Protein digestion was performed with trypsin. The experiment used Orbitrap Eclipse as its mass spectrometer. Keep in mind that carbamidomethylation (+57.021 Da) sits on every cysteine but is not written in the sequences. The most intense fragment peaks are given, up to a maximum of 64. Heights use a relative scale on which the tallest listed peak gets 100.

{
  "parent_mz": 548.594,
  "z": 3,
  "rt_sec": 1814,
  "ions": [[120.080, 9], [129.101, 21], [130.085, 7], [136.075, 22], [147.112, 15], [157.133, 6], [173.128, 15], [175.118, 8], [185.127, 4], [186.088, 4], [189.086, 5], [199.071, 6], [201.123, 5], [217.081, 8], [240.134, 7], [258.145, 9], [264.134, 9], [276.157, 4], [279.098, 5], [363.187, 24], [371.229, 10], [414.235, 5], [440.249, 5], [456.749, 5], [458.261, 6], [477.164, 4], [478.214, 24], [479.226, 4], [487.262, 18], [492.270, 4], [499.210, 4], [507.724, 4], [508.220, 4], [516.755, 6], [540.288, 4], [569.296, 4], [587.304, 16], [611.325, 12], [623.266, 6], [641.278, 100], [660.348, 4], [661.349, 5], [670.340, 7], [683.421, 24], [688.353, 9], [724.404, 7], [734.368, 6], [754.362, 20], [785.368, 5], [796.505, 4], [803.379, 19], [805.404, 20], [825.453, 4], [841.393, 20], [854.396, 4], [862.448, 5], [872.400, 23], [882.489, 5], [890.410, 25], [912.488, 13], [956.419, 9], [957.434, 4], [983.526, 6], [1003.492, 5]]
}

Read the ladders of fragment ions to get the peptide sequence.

The precursor ion at m/z 548.594 carries charge 3+, so its neutral mass is 1642.760 Da.

y-ion series, C-terminus onward, starting at 19.018 (water plus a proton):
y1 147.112: +128.094 = K
y2 276.157: +129.045 = E
y3 363.187: +87.030 = S
y4 478.214: +115.027 = D
y5 641.278: +163.064 = Y
y6 754.362: +113.084 = L/I
y7 841.393: +87.031 = S
y8 956.419: +115.026 = D
Remaining mass between the last y ion and MH+: 687.35 = residues not identified by this step

From a start of one proton (1.007), the b ions read from the N-terminal end:
b2 258.145: +257.138 = a gap that could be E + K, or R + T
b3 371.229: +113.084 = L/I
b4 458.261: +87.032 = S
b5 587.304: +129.043 = E
b6 688.353: +101.049 = T
b7 803.379: +115.026 = D
b8 890.410: +87.031 = S
b9 1003.492: +113.082 = L/I

Sequence with mass gaps: <257.138>LSETDSLYDSEK. I and L are not distinguished.

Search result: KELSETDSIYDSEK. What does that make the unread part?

KE weighs 257.138, for the gap of 257.138.
Calculated mass 1642.757 Da; observed 1642.760 Da.

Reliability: 0.99
Identified fragments: [(641.278, "y5"), (890.410, "b8"), (478.214, "y4"), (363.187, "y3"), (872.400, "b8-H2O"), (136.075, "imm Y"), (129.101, "y1-H2O"), (841.393, "y7"), (754.362, "y6"), (803.379, "b7"), (587.304, "b5"), (173.128, "internal-LS-CO"), (147.112, "y1"), (371.229, "b3"), (258.145, "b2"), (956.419, "y8"), (688.353, "b6"), (217.081, "internal-SE"), (130.085, "y1-NH3"), (240.134, "b2-H2O"), (670.340, "b6-H2O"), (623.266, "y5-H2O"), (458.261, "b4"), (199.071, "internal-SE-H2O"), (201.123, "internal-LS"), (279.098, "internal-YD"), (189.086, "internal-SE-CO"), (440.249, "b4-H2O"), (1003.492, "b9"), (785.368, "b7-H2O"), (276.157, "y2"), (569.296, "b5-H2O")]